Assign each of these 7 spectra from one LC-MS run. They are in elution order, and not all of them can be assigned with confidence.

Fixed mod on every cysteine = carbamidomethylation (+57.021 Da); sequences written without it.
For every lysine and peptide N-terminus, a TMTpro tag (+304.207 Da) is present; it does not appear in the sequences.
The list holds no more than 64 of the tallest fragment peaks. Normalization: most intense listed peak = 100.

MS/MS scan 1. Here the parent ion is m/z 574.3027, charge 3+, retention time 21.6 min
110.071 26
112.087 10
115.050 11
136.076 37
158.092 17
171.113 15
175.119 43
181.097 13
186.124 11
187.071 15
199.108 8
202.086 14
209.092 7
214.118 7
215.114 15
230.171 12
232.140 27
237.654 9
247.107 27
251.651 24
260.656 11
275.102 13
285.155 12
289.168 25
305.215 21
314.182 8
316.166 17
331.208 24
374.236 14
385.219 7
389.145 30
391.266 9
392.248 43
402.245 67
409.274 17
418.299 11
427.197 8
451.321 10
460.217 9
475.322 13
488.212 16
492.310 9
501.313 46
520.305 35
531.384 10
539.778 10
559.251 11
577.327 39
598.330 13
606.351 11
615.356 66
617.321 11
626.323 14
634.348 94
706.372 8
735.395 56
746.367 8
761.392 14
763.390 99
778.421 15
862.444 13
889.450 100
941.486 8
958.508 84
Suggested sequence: SQGGEPT(-h2o)YNVAVGR
Estimated probability: 90%
Observed mass: 1719.886 Da; Residues whose order the peaks leave open: P6-T7
Ion assignments: y(1) (175.119), y(2) (232.140), y(3) (331.208), y(4) (402.245), y(5) (501.313), y(6) (615.356), y(7) (778.421), y(9) (958.508), b(1) (392.248), b(2) (520.305), b(3) (577.327), b(4) (634.348), b(5) (763.390), y(1)-NH3 (158.092), y(2)-NH3 (215.114), y(3)-NH3 (314.182), y(4)-NH3 (385.219), y(6)-NH3 (598.330), y(7)-NH3 (761.392), y(9)-NH3 (941.486), b(4)-NH3 (617.321), b(5)-NH3 (746.367), a(2) (492.310), a(4) (606.351), a(5) (735.395), internal GG (115.050), internal VA (171.113), internal PT(-h2o) (181.097), internal NV-CO (186.124), internal GE (187.071), internal NV (214.118), internal T(-h2o)Y (247.107), internal NVA (285.155), internal T(-h2o)YNV (460.217), R-NH3 immonium (112.087), Y immonium (136.076), tag ion (305.215)

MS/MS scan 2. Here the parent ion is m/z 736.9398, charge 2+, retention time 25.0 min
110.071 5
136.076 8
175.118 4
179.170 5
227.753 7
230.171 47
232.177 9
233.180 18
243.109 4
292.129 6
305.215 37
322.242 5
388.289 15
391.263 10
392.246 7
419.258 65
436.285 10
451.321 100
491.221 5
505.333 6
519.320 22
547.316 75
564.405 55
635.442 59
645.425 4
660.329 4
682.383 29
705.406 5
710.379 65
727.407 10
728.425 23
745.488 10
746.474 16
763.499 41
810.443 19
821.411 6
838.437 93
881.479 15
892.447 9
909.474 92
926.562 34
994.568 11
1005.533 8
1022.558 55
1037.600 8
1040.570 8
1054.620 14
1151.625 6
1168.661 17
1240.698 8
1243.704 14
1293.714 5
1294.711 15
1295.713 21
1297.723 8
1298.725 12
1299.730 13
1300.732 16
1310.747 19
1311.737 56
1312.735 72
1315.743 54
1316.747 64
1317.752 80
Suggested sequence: NQYQALK
Estimated probability: 99%
Observed mass: 1471.865 Da; Residues whose order the peaks leave open: none
Ion assignments: y(1) (451.321), y(2) (564.405), y(3) (635.442), y(4) (763.499), y(5) (926.562), y(6) (1054.620), b(1) (419.258), b(2) (547.316), b(3) (710.379), b(4) (838.437), b(5) (909.474), b(6) (1022.558), y(4)-H2O (745.488), y(4)-NH3 (746.474), y(6)-NH3 (1037.600), b(4)-NH3 (821.411), b(5)-NH3 (892.447), b(6)-NH3 (1005.533), a(1) (391.263), a(2) (519.320), a(3) (682.383), a(4) (810.443), a(5) (881.479), a(6) (994.568), precursor-NH3(2+) (728.425), internal QY (292.129), Y immonium (136.076), tag ion (305.215)

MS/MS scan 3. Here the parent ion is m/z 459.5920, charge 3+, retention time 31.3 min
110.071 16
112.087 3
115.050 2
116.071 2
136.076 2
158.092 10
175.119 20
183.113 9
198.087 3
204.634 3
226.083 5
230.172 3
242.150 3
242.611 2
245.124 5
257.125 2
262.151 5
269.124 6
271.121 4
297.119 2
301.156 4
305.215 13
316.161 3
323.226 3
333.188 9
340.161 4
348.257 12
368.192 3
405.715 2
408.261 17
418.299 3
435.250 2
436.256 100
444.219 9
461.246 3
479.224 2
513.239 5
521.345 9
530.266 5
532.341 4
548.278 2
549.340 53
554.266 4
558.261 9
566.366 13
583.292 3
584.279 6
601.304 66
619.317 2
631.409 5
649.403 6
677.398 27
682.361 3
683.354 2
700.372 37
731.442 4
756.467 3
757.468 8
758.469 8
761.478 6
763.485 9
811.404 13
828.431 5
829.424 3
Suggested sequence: none found
Observed mass: 1375.754 Da

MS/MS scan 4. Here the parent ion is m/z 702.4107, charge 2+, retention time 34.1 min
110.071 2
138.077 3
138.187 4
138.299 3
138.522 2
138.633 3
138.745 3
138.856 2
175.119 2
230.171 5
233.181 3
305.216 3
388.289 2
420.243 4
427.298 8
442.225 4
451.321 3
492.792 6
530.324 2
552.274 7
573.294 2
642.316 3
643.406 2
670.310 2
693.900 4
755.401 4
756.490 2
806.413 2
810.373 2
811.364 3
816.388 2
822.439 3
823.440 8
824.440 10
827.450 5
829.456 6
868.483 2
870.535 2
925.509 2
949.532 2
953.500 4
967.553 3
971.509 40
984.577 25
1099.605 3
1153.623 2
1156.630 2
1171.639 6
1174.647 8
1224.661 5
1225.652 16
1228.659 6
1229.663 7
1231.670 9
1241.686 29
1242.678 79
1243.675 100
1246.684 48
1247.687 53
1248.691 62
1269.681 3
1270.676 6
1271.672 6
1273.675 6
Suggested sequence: unassigned
Observed mass: 1402.807 Da

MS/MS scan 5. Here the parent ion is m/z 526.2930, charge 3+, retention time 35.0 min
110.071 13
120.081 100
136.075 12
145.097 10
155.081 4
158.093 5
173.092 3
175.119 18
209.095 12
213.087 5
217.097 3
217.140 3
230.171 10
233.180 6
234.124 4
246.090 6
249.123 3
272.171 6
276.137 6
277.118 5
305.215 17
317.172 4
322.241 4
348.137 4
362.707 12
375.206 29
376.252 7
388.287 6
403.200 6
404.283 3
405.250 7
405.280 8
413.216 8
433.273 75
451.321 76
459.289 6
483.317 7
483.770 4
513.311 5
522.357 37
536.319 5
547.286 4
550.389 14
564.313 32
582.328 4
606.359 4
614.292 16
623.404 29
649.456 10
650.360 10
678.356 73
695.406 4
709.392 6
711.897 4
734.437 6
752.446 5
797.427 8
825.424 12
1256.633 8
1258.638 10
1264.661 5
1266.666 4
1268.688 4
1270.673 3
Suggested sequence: QMNFETAK
Estimated probability: 99%
Observed mass: 1575.857 Da; Residues whose order the peaks leave open: none
Ion assignments: y(1) (451.321), y(2) (522.357), y(3) (623.404), y(4) (752.446), b(1) (433.273), b(2) (564.313), b(3) (678.356), b(4) (825.424), y(4)-H2O (734.437), b(2)-NH3 (547.286), a(1) (405.280), a(2) (536.319), a(3) (650.360), a(4) (797.427), internal TA-CO (145.097), internal TA-H2O (155.081), internal TA (173.092), internal MN (246.090), internal FE-CO (249.123), internal FE (277.118), F immonium (120.081), tag ion (305.215)

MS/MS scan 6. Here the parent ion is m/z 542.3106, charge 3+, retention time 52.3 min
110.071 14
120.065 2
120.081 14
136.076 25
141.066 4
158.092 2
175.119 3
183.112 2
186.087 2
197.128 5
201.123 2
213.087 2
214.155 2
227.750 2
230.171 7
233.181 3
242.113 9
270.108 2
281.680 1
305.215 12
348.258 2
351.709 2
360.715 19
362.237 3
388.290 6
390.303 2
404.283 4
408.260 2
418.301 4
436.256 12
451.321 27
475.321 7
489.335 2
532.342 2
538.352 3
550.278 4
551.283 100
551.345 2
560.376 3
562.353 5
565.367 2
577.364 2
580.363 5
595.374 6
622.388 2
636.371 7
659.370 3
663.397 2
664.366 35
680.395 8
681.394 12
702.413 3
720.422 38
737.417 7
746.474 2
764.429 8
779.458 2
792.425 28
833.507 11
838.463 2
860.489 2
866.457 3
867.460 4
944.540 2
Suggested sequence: MDLQIGT(-h2o)EK
Estimated probability: 85%
Could also be: anything else, 15%
Observed mass: 1623.910 Da; Residues whose order the peaks leave open: none
Ion assignments: y(1) (451.321), y(2) (580.363), y(3) (663.397), y(4) (720.422), y(4)(2+) (360.715), y(5) (833.507), b(1) (436.256), b(2) (551.283), b(3) (664.366), b(4) (792.425), y(2)-H2O (562.353), y(2)-H2O(2+) (281.680), y(4)-H2O (702.413), y(4)-H2O(2+) (351.709), y(6)-NH3 (944.540), a(1) (408.260), a(3) (636.371), a(4) (764.429), internal GT(-h2o) (141.066), internal T(-h2o)E (213.087), internal GT(-h2o)E (270.108), tag ion (305.215)

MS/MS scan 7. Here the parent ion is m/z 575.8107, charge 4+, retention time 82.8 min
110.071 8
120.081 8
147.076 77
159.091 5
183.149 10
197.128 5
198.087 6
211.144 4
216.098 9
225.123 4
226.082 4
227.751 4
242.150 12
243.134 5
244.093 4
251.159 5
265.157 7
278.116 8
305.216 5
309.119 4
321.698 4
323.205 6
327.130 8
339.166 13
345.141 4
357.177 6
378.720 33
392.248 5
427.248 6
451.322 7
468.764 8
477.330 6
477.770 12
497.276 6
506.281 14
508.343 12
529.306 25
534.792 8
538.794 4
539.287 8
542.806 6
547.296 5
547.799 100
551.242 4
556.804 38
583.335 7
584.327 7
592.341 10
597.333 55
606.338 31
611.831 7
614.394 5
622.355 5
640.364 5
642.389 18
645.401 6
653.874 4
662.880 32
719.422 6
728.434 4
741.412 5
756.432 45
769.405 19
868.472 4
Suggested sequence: SHINPTGTVLLQLENTMQ
Estimated probability: 99%
Observed mass: 2299.214 Da; Residues whose order the peaks leave open: Q12-T16
Ion assignments: y(1) (147.076), y(2) (278.116), b(1) (392.248), b(2) (529.306), b(2)(2+) (265.157), b(3) (642.389), b(3)(2+) (321.698), b(4) (756.432), b(4)(2+) (378.720), b(5)(2+) (427.248), b(6)(2+) (477.770), b(7)(2+) (506.281), b(8)(2+) (556.804), b(9)(2+) (606.338), b(10)(2+) (662.880), b(11)(2+) (719.422), b(6)-H2O(2+) (468.764), b(7)-H2O(2+) (497.276), b(8)-H2O(2+) (547.799), b(9)-H2O(2+) (597.333), b(10)-H2O(2+) (653.874), a(3) (614.394), a(4) (728.434), internal NT-H2O (198.087), internal NT (216.098), internal LE-H2O (225.123), internal EN-H2O (226.082), internal LQ (242.150), internal LE (243.134), internal EN (244.093), internal ENT-H2O (327.130), internal LEN-H2O (339.166), internal ENT (345.141), internal LEN (357.177), H immonium (110.071), tag ion (305.216)

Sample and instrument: The sample was taken from Homo sapiens. Experimental condition: material: cells. Cleaved with trypsin. The peptide ions were fragmented by HCD.